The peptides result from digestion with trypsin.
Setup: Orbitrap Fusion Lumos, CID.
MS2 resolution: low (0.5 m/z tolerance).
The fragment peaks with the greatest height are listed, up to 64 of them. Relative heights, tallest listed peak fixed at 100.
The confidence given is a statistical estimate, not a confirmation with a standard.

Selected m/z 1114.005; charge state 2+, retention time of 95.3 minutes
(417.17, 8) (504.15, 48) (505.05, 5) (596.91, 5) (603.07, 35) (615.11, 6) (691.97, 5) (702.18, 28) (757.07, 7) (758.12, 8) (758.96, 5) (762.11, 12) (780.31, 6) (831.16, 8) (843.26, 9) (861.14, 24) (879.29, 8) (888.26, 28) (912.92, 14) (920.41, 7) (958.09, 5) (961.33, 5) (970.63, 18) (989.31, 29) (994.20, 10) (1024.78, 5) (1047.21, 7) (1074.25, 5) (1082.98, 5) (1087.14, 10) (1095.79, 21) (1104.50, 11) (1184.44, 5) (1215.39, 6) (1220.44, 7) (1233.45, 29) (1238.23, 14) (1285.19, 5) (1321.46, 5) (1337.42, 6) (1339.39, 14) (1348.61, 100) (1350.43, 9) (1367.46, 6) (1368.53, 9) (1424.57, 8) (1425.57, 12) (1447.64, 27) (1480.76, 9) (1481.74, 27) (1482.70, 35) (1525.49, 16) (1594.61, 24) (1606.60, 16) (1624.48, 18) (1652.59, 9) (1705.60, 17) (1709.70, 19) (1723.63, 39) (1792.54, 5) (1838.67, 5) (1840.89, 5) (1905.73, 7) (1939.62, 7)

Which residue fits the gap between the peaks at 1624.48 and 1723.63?
Gap of 99.15 observed, consistent with residue mass 99.07 for valine (V).

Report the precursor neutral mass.
(m/z − 1.00728) × 2 = 2225.995 Da.

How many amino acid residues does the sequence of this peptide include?
19 residues.

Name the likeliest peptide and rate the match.
TWTEDFVDEDTGEVVSIER
How sure: 0.99

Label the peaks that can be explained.
y3+ = 417.17 | y4+ = 504.15 | y5+ = 603.07 | y6+ = 702.18 | y8+ = 888.26 | y9+ = 989.31 | y10+ = 1104.50 | y11+ = 1233.45 | y12+ = 1348.61 | y13+ = 1447.64 | y14+ = 1594.61 | y15+ = 1709.70 | y16+ = 1838.67 | y17+ = 1939.62 | y17++ = 970.63 | b6+ = 780.31 | b7+ = 879.29 | b8+ = 994.20 | b10+ = 1238.23 | b11+ = 1339.39 | b13+ = 1525.49 | b14+ = 1624.48 | b15+ = 1723.63 | y11-H2O+ = 1215.39 | y17-H2O++ = 961.33 | b5-H2O+ = 615.11 | b6-H2O+ = 762.11 | b7-H2O+ = 861.14 | b10-H2O+ = 1220.44 | b11-H2O+ = 1321.46 | b14-H2O+ = 1606.60 | b15-H2O+ = 1705.60 | b16-H2O+ = 1792.54 | b17-H2O+ = 1905.73 | y4+ isotope = 505.05

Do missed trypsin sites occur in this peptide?
Missed sites: 0.